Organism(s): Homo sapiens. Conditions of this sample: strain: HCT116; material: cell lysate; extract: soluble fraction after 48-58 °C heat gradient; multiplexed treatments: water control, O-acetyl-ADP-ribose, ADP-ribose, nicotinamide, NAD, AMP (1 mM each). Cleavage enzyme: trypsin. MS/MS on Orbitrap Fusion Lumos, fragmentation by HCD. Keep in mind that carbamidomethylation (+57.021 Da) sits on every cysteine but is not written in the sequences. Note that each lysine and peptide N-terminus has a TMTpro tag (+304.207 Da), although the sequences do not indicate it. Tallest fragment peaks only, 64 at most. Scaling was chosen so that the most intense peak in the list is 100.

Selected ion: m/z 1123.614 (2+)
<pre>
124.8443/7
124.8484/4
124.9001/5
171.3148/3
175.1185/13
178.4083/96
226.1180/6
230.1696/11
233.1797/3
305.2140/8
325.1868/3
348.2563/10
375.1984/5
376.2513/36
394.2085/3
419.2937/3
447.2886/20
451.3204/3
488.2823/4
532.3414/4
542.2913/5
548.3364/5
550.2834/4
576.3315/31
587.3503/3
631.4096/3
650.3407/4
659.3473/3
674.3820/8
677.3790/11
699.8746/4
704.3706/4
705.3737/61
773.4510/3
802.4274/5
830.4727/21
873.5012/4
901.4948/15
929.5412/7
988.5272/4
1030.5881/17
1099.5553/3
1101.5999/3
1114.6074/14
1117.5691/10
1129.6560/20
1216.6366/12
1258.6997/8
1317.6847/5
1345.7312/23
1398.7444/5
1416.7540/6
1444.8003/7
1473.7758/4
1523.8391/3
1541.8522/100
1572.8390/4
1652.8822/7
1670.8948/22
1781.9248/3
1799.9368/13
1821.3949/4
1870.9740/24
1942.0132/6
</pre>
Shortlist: {"AAEEPVSEVTVGVSVLAER": "99%"}
Formula: C91[13C]7H165N23[15N]2O34 | Monoisotopic mass: 2245.2126 Da | Matched intensity: 76%
Matched peaks: y1 (175.1185), whole tag (305.2140), a1 (348.2563), y3 (375.1984), b1 (376.2513), a2 (419.2937), b2 (447.2886), y4 (488.2823), a3 (548.3364), b3 (576.3315), y5 (587.3503), y6 (674.3820), a4 (677.3790), b4 (705.3737), y7 (773.4510), b5 (802.4274), y8 (830.4727), a6 (873.5012), b6 (901.4948), y9 (929.5412), b7 (988.5272), y10 (1030.5881), b8-H2O (1099.5553), precursor-H2O 2+ (1114.6074), b8 (1117.5691), y11 (1129.6560), b9 (1216.6366), y12 (1258.6997), b10 (1317.6847), y13 (1345.7312), b11-H2O (1398.7444), b11 (1416.7540), y14 (1444.8003), b12 (1473.7758), y15-H2O (1523.8391), y15 (1541.8522), b13 (1572.8390), y16-H2O (1652.8822), y16 (1670.8948), y17-H2O (1781.9248), y17 (1799.9368), y18 (1870.9740)